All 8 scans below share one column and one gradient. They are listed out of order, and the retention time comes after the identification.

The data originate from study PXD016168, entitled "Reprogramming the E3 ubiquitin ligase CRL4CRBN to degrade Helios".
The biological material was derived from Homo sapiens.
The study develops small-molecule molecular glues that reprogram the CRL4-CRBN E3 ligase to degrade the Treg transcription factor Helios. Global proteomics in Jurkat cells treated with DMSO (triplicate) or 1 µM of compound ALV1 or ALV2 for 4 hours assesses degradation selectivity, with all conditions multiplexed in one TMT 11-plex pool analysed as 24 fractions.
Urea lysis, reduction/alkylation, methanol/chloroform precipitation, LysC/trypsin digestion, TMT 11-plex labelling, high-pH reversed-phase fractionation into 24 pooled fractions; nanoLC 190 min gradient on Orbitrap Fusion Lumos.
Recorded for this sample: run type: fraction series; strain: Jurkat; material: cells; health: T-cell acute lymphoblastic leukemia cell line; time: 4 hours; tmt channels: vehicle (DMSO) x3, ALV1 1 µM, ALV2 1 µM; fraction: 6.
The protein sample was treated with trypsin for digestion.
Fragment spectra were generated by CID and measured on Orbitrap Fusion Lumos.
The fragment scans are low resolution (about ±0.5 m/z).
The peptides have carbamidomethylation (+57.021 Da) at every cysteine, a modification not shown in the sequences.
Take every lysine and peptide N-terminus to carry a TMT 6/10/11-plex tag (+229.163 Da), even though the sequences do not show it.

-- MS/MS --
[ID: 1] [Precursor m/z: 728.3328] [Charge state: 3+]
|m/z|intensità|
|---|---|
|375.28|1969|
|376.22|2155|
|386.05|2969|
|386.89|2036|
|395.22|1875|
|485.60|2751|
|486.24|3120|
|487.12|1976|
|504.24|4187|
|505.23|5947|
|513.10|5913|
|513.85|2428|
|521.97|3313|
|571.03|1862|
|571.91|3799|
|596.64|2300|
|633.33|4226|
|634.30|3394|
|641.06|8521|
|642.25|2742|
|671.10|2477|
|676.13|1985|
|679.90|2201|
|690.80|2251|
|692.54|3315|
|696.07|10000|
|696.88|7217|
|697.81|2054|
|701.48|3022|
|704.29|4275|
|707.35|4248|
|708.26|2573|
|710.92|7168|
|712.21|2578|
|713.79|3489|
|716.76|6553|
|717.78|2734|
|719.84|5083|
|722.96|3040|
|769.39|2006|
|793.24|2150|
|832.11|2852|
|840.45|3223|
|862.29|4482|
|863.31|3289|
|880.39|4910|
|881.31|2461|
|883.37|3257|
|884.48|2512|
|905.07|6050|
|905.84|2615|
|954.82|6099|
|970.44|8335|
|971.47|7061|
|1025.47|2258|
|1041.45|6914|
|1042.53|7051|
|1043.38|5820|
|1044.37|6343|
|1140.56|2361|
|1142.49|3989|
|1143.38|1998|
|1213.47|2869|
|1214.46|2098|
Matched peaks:
  375.28 y3
  485.60 y8²⁺
  504.24 y4
  505.23 b2
  571.03 y10²⁺
  633.33 b3
  696.07 y12²⁺
  769.39 y6
  793.24 b4
  862.29 b5-H2O
  880.39 b5
  881.31 b5 isotope
  883.37 y7
  905.07 b13²⁺
  954.82 b14²⁺
  970.44 y8
  1025.47 b6-H2O
  1041.45 y9
  1140.56 y10
  1142.49 b7
  1143.38 b7 isotope
  1213.47 b8
  1214.46 b8 isotope
Shortlist:
#1 CDQCSYVASNQHEVTR | firm
Elution time: 14.7 minutes

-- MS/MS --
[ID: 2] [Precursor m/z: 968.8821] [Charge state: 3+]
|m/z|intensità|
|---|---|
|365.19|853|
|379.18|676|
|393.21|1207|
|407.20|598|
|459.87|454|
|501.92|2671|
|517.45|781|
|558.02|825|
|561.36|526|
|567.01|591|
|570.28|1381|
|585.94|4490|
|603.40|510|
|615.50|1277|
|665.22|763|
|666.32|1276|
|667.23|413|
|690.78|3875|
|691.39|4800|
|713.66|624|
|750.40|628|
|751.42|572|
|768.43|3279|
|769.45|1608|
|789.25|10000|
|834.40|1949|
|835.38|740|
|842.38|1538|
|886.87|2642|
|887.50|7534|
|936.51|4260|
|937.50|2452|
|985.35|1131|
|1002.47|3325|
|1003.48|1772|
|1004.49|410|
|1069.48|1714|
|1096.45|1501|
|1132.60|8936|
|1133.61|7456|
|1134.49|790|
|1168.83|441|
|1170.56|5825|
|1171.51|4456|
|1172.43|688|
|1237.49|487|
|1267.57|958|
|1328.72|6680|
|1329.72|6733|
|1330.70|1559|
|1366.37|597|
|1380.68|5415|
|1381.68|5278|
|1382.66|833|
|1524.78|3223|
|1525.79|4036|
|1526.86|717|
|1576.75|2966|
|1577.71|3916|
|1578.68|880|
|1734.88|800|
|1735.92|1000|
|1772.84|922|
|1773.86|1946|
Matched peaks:
  501.92 y10²⁺
  517.45 b9²⁺
  570.28 b4
  615.50 b11²⁺
  666.32 y6
  690.78 y14²⁺
  750.40 b6-H2O
  768.43 b6
  769.45 b6 isotope
  789.25 y16²⁺
  834.40 y8
  835.38 y8 isotope
  886.87 y18²⁺
  936.51 b8 or y19²⁺
  985.35 y20²⁺ or y10-NH3
  1002.47 y10
  1003.48 y10 isotope
  1069.48 y22²⁺
  1132.60 b10
  1133.61 b10 isotope
  1168.83 b23²⁺
  1170.56 y12
  1171.51 y12 isotope
  1237.49 b24²⁺
  1267.57 y26²⁺
  1328.72 b12
  1380.68 y14
  1381.68 y14 isotope
  1524.78 b14
  1576.75 y16
  1734.88 b16
  1735.92 b16 isotope
  1772.84 y18
Shortlist:
#1 AAPTPTPAPVPVPVPLPAPAPAPHGEAR | firm
Elution time: 140.8 minutes

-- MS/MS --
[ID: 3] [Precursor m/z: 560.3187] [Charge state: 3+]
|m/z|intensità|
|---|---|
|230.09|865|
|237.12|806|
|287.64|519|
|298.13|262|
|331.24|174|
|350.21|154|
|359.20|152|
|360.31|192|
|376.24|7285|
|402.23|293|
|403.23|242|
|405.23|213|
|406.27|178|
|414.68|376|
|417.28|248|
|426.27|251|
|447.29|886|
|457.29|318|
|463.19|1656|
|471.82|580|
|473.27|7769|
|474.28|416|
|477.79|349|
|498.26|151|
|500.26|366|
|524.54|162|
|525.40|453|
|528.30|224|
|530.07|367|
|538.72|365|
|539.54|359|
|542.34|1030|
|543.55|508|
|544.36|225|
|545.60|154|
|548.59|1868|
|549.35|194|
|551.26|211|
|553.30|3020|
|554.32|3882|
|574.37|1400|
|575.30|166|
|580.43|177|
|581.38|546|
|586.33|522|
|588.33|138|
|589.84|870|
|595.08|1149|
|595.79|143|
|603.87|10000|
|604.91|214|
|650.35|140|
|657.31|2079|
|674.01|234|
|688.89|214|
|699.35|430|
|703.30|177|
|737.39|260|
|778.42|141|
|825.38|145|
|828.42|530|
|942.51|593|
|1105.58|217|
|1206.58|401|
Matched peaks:
  230.09 b2²⁺
  237.12 y2²⁺
  287.64 y3²⁺
  376.24 y1
  414.68 b5²⁺
  417.28 y5-H2O²⁺
  426.27 y5²⁺
  463.19 b6-H2O²⁺ or b6-NH3²⁺
  471.82 b6²⁺
  473.27 y2
  474.28 y2 isotope
  553.30 b7²⁺
  554.32 prec-H2O³⁺
  574.37 y3
  575.30 y3 isotope
  586.33 b3
  595.08 b8-H2O²⁺
  603.87 b8²⁺
  699.35 b4
  737.39 y4
  828.42 b5
  942.51 b6
  1105.58 b7
  1206.58 b8
Shortlist:
#1 DIQLENYTPK | firm
Elution time: 82.5 minutes

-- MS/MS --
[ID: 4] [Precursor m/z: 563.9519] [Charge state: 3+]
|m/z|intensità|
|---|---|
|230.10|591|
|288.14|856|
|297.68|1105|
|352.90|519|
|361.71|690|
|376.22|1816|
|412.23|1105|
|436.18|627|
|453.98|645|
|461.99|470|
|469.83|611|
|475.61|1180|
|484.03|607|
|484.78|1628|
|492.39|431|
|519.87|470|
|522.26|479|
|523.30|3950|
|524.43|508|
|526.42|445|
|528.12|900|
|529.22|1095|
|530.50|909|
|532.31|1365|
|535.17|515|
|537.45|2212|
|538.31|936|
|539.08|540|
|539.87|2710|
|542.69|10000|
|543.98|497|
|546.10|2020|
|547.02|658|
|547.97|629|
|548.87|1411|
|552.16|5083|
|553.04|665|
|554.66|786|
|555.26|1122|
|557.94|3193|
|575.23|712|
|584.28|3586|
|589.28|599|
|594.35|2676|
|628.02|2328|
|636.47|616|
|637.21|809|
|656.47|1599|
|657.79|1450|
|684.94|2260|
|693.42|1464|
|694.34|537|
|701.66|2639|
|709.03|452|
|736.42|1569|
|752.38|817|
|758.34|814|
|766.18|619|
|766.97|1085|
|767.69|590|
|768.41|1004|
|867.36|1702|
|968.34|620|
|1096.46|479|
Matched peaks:
  297.68 y3²⁺
  361.71 y4²⁺
  376.22 y1
  412.23 y5²⁺
  469.83 y6²⁺
  484.78 b6²⁺
  523.30 y2
  524.43 y2 isotope
  539.87 b7-H2O²⁺
  548.87 b7²⁺
  557.94 prec-H2O³⁺
  575.23 b8-H2O²⁺
  584.28 b8²⁺
  589.28 b3
  594.35 y3
  657.79 b9²⁺
  752.38 b4
  867.36 b5
  968.34 b6
  1096.46 b7
Shortlist:
#1 TEEYDTQAM(ox)K | firm
Elution time: 21.0 minutes

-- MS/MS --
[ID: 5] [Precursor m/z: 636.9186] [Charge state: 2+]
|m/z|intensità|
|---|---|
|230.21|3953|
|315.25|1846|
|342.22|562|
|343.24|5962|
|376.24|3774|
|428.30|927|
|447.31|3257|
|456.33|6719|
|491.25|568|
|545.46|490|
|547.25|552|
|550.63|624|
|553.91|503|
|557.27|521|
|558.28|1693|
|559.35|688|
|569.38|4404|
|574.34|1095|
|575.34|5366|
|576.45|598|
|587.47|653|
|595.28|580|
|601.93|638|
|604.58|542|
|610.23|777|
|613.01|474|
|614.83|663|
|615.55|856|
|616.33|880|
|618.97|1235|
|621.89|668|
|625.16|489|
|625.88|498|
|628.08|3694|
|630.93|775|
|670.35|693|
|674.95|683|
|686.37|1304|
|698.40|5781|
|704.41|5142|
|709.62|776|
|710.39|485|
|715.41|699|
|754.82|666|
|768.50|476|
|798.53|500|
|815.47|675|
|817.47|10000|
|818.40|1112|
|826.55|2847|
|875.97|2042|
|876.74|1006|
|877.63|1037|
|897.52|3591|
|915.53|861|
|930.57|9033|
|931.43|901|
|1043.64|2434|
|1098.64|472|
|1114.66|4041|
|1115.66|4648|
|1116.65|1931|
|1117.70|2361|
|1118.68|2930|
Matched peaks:
  315.25 a1
  343.24 b1
  376.24 y1
  428.30 a2
  447.31 y2
  456.33 b2
  557.27 y3-H2O
  558.28 y3-NH3
  559.35 y3-NH3 isotope
  569.38 b3
  575.34 y3
  576.45 y3 isotope
  628.08 prec-H2O²⁺
  686.37 y4-H2O
  698.40 b4
  704.41 y4
  798.53 a5
  817.47 y5
  818.40 y5 isotope
  826.55 b5
  897.52 b6
  930.57 y6
  931.43 y6 isotope
Shortlist:
#1 LILEQAK | firm
Elution time: 81.4 minutes

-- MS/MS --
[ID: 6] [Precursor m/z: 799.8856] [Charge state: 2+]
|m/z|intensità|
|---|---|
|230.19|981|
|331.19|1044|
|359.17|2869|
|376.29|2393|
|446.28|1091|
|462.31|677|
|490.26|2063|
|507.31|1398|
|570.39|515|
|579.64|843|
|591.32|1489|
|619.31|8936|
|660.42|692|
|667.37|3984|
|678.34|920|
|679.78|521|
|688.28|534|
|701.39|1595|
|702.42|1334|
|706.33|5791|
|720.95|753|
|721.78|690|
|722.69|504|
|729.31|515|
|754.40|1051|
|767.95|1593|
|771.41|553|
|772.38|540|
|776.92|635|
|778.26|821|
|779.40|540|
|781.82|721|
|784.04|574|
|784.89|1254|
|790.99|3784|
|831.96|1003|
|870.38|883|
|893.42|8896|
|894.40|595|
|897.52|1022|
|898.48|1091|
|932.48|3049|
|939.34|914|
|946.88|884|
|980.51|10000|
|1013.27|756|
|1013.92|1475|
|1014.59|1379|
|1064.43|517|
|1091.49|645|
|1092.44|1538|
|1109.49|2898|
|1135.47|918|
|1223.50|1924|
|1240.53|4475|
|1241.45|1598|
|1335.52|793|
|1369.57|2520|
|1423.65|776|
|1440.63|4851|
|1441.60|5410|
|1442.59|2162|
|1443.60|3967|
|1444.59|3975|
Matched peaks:
  331.19 a1
  359.17 b1
  376.29 y1
  462.31 a2
  490.26 b2
  507.31 y2
  591.32 a3
  619.31 b3
  667.37 y3
  678.34 a4
  688.28 b4-H2O
  706.33 b4
  790.99 prec-H2O²⁺
  893.42 y5
  894.40 y5 isotope
  932.48 b6
  980.51 y6
  1064.43 a7
  1091.49 y7-H2O
  1092.44 b7
  1109.49 y7
  1223.50 b8
  1240.53 y8
  1241.45 y8 isotope
Shortlist:
#1 EMESPECMK | firm
Elution time: 42.8 minutes

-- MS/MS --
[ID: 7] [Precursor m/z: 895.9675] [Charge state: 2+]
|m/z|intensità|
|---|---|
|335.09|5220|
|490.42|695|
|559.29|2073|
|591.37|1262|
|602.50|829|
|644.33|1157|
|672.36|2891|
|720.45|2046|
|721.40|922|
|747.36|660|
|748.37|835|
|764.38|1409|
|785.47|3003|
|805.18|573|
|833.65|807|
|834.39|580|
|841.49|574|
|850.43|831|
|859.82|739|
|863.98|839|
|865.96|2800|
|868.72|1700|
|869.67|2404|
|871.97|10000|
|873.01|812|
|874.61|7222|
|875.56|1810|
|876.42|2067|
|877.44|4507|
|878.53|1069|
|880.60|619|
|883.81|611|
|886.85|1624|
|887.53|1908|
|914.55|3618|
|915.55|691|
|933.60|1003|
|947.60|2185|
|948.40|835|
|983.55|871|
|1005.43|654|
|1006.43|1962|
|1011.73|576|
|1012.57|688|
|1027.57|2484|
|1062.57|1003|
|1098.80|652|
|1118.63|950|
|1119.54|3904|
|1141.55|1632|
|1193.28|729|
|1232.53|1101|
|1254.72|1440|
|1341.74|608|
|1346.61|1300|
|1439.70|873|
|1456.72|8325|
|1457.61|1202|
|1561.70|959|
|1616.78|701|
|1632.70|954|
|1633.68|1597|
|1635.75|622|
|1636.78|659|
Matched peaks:
  335.09 y2
  559.29 b3
  644.33 a4
  672.36 b4
  747.36 y6-NH3
  764.38 y6
  785.47 b5
  877.44 y7
  878.53 y7 isotope
  886.85 prec-H2O²⁺
  914.55 b6
  915.55 b6 isotope
  1006.43 y8
  1027.57 b7
  1119.54 y9
  1141.55 b8
  1232.53 y10
  1254.72 b9
  1341.74 b10
  1346.61 y11
  1439.70 b11-NH3
  1456.72 b11
  1457.61 b11 isotope
  1616.78 b12
Shortlist:
#1 SQNIIEINISDCR | firm
Elution time: 90.9 minutes

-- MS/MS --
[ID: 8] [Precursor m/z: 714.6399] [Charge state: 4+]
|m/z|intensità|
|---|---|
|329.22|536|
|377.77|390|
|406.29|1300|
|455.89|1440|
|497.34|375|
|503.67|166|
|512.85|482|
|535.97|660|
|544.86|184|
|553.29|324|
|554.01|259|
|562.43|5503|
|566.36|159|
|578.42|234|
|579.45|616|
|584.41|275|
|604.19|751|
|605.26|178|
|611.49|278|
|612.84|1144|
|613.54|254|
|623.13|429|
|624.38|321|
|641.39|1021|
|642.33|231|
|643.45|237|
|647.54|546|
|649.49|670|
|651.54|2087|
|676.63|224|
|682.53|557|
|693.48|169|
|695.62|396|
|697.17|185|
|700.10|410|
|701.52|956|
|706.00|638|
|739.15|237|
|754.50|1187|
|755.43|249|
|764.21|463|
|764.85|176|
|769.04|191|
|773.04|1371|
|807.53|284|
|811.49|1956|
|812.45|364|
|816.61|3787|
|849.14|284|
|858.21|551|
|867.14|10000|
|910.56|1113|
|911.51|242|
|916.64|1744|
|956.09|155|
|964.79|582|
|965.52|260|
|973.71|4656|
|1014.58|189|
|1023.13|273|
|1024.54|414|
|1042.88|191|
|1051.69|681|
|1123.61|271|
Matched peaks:
  329.22 b1
  406.29 b7²⁺
  455.89 b8²⁺
  497.34 b3
  553.29 y5
  562.43 b10²⁺
  584.41 b4
  612.84 b11²⁺
  624.38 y6
  641.39 b5
  651.54 y13²⁺
  701.52 y21³⁺
  754.50 b6
  755.43 b6 isotope
  773.04 y15²⁺
  811.49 b7
  812.45 b7 isotope
  816.61 y16²⁺
  867.14 y17²⁺
  910.56 b8
  911.51 b8 isotope
  916.64 y18²⁺
  973.71 y19²⁺ or y9
  1023.13 y20²⁺
  1024.54 b9
  1051.69 y21²⁺
  1123.61 b10
Shortlist:
#1 VPASGLGVNVTSQDGSSPLHVAALHGR | firm
Elution time: 91.9 minutes